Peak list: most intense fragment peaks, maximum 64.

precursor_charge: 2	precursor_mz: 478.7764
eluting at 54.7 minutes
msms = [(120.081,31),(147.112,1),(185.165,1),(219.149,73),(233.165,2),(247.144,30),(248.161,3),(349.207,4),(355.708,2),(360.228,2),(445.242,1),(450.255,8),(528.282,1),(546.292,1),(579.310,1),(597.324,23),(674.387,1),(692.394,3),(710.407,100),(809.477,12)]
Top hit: FVLFTTTK
Reliability: 99%
Explained intensity: 97%; Cleavages seen: 7 of 7; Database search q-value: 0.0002; Protein: Elongator complex protein 1 (elp1, O59704); Position in protein: 601-608; Taxon: Schizosaccharomyces pombe; Observed mass: 955.538 Da; Order not shown by the fragments: none
Fragment annotation:
- 710.407: y6
- 219.149: a2
- 120.081: Imm-F
- 247.144: b2
- 597.324: y5
- 809.477: y7
- 450.255: y4
- 349.207: y3
- 692.394: y6-18
- 248.161: y2
- 360.228: b3
- 355.708: y6^2
- 579.310: y5-18
- 147.112: y1

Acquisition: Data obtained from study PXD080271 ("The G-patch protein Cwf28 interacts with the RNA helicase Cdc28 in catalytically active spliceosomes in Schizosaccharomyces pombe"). organism=Schizosaccharomyces pombe. Sample conditions: strain: h- cwf28-TAP::KanMX4; genotype: Cwf28 C-terminally TAP-tagged; material: tandem affinity purification eluate from cells; treatment: bait: Cwf28-TAP; medium: YE + 5S, 32 °C; extract: tandem affinity purification, tryptic digest. The digesting enzyme was trypsin. Spectra were recorded on LTQ Orbitrap Elite using HCD fragmentation.